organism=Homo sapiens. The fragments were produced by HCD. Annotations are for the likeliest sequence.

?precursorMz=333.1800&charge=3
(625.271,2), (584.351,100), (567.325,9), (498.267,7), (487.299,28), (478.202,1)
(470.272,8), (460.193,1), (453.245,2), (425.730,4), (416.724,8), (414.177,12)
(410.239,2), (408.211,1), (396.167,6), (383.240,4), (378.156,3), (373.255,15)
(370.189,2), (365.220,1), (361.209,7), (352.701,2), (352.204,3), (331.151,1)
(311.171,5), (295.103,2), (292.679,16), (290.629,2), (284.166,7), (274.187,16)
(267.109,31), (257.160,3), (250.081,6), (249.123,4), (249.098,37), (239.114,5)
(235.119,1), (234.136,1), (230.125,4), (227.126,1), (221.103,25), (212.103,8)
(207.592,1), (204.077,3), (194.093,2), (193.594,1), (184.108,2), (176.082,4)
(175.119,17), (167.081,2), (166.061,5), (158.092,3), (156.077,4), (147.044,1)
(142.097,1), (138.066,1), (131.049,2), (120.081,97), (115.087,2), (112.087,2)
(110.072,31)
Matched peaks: 110.072 (imm. H); 112.087 (imm. R-NH3); 120.081 (imm. F); 158.092 (y1-NH3); 175.119 (y1); 184.108 (PN-CO internal); 207.592 (b3²⁺); 212.103 (PN internal); 235.119 (HP internal); 239.114 (EH-CO internal); 249.098 (EH-H2O internal); 249.123 (a2); 257.160 (y2-NH3); 267.109 (EH internal); 274.187 (y2); 284.166 (y5-NH3²⁺); 292.679 (y5²⁺); 311.171 (PNV internal); 361.209 (y6²⁺); 373.255 (y3); 396.167 (b3-H2O); 410.239 (PNVV internal); 414.177 (b3); 416.724 (y7-H2O²⁺); 425.730 (y7²⁺); 470.272 (y4-NH3); 478.202 (EHPN internal); 487.299 (y4); 567.325 (y5-NH3); 584.351 (y5); 625.271 (b5)
Interpretation: FEHPNVVR (0.99)
Elemental formula: C45H68N14O12; Error: +4.1 ppm; Bonds covered: 7 of 7; Order not shown by the fragments: none